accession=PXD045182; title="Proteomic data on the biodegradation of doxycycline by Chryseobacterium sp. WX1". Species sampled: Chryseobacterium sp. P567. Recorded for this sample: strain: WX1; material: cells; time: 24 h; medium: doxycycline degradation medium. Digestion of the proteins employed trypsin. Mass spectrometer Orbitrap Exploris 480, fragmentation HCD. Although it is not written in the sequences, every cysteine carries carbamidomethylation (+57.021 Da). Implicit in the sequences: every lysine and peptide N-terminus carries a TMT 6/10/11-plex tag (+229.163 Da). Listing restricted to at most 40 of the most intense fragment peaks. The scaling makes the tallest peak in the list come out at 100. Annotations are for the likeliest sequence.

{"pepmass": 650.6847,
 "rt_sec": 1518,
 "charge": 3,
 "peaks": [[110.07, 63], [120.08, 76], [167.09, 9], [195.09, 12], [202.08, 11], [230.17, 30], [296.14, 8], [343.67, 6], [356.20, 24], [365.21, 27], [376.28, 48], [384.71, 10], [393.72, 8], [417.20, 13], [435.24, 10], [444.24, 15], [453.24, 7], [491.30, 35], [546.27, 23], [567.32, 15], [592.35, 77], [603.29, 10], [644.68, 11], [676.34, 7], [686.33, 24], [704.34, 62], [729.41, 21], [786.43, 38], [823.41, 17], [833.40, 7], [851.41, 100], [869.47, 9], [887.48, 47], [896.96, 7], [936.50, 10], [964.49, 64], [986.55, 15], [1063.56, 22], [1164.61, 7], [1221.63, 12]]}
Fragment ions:
m/z 376.28: y1 +K
m/z 491.30: y2 +D
m/z 592.35: y3 +T
m/z 729.41: y4 +H
m/z 365.21: y4²⁺
m/z 786.43: y5 +G
m/z 393.72: y5²⁺
m/z 887.48: y6 +T
m/z 444.24: y6²⁺
m/z 986.55: y7 +V
m/z 546.27: b3 +SND
m/z 603.29: b4 +G
m/z 704.34: b5 +T
m/z 851.41: b6 +F
m/z 964.49: b7 +L
m/z 1063.56: b8 +V
m/z 1164.61: b9 +T
m/z 1221.63: b10 +G
m/z 356.20: y4-H2O²⁺
m/z 384.71: y5-H2O²⁺
m/z 869.47: y6-H2O
m/z 435.24: y6-H2O²⁺
m/z 686.33: b5-H2O
m/z 833.40: b6-H2O
m/z 676.34: a5
m/z 823.41: a6
m/z 936.50: a7
m/z 644.68: p-H2O³⁺
m/z 167.09: internal GH-CO
m/z 195.09: internal GH
m/z 296.14: internal TGH
m/z 110.07: H immonium
m/z 120.08: F immonium
m/z 230.17: tag ion
Rank 1: SNDGTFLVTGHTDK 99%
Formula: C79[13C]8H138N20[15N]2O28 | Bond coverage: 11 of 13 | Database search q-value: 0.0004 | Peptide ends: one end was not made by the enzyme | Order not fixed by the main ion series: S1-D3